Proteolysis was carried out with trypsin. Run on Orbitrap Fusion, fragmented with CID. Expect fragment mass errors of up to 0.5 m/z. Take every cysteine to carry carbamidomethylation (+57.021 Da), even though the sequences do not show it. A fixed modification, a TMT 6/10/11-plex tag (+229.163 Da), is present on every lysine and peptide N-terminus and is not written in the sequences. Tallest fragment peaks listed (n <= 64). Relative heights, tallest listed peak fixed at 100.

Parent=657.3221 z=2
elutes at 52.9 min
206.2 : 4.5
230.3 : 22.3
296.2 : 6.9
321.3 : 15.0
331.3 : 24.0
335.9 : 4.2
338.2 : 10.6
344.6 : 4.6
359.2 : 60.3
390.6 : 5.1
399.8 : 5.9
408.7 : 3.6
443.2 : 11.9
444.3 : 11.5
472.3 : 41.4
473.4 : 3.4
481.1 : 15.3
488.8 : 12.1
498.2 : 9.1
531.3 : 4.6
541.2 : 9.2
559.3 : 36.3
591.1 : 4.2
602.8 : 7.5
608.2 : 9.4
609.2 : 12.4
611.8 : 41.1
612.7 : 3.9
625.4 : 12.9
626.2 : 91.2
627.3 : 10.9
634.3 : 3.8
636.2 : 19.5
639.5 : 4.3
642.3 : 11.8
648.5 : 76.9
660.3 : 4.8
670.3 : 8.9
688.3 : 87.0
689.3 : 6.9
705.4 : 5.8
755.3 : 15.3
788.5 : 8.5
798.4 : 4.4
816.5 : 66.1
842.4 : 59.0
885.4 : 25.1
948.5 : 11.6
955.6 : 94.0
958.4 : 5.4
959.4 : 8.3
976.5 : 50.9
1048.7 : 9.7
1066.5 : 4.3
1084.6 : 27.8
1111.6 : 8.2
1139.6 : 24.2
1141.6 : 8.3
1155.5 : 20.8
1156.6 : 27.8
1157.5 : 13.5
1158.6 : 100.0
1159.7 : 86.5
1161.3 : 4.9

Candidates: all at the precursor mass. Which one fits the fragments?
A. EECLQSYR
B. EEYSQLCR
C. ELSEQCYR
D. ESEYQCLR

Answer: C

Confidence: 99%
Fragment annotation: 338.2 is y2, 498.2 is y3, 626.2 is y4, 755.3 is y5, 842.4 is y6, 955.6 is y7, 359.2 is b1, 472.3 is b2, 559.3 is b3, 688.3 is b4, 816.5 is b5, 976.5 is b6, 1139.6 is b7, 321.3 is y2-NH3, 609.2 is y4-NH3, 541.2 is b3-H2O, 670.3 is b4-H2O, 798.4 is b5-H2O, 958.4 is b6-H2O, 959.4 is b6-NH3, 331.3 is a1, 531.3 is a3, 660.3 is a4, 948.5 is a6, 1111.6 is a7, 648.5 is parent-H2O 2+, 473.4 is b2 isotope, 627.3 is y4 isotope, 689.3 is b4 isotope